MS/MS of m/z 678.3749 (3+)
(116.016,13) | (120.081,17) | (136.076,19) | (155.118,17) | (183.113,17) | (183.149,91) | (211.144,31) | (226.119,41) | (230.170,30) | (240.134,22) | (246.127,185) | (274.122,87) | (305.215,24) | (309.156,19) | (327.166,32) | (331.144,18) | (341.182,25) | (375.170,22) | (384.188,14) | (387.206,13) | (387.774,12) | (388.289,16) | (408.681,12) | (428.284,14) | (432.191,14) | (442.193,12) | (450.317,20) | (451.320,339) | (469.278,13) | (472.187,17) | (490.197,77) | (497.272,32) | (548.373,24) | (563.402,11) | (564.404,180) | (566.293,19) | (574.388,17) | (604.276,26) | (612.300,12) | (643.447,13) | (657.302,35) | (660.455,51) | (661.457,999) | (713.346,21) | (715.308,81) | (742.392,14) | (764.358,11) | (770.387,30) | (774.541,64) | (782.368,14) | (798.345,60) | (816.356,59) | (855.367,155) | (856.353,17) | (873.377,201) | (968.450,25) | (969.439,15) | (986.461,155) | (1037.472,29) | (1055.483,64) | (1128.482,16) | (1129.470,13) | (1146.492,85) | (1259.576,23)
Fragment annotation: 451.320 is y1 +K[TMTpro] | 564.404 is y2 +L | 661.457 is y3 +P | 774.541 is y4 +L | 387.774 is y4^2+ | 274.122 is b2 +C[Carbamidomethyl]I | 375.170 is b3 +T | 490.197 is b4 +D | 715.308 is b6 +PQ | 816.356 is b7 +T | 873.377 is b8 +G | 986.461 is b9 +L | 1146.492 is b10 +C[Carbamidomethyl] | 1259.576 is b11 +L | 643.447 is y3-18 | 472.187 is b4-18 | 798.345 is b7-18 | 855.367 is b8-18 | 856.353 is b8-17 | 968.450 is b9-18 | 969.439 is b9-17 | 1128.482 is b10-18 | 1129.470 is b10-17 | 246.127 is a2 | 183.149 is int(LP-28) | 211.144 is int(LP) | 226.119 is int(PQ) | 309.156 is int(PQT-18) | 327.166 is int(PQT) | 331.144 is int(GLC[Carbamidomethyl]) | 384.188 is int(PQTG) | 387.206 is int(LC[Carbamidomethyl]L) | 432.191 is int(TGLC[Carbamidomethyl]) | 442.193 is int(TDPQ) | 497.272 is int(PQTGL) | 657.302 is int(PQTGLC[Carbamidomethyl]) | 305.215 is cleaved tag
Top candidate: C[Carbamidomethyl]ITDPQTGLC[Carbamidomethyl]LLPLK[TMTpro]
Confidence: 0.99
Chemical formula: C83[13C]7H154N20[15N]2O26S2
Monoisotopic mass: 2032.1022 Da
Precursor mass error: +0.3 ppm
Explained intensity: 85%
From protein: Plectin (Plec, P30427)
Species: Rattus norvegicus
Stretches of unproven order: C1-I2, P5-Q6

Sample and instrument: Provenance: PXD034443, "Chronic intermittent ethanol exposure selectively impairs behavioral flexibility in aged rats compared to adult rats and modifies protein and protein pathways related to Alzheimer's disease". Sample: Rattus norvegicus. Conditions of this sample: material: hippocampus; time: young adult (8 weeks old at start); tmt mix: ethanol gavage and water gavage rats; fraction: 6. Peptides were generated by digestion with trypsin. Mass spectrometer used: Q Exactive HF.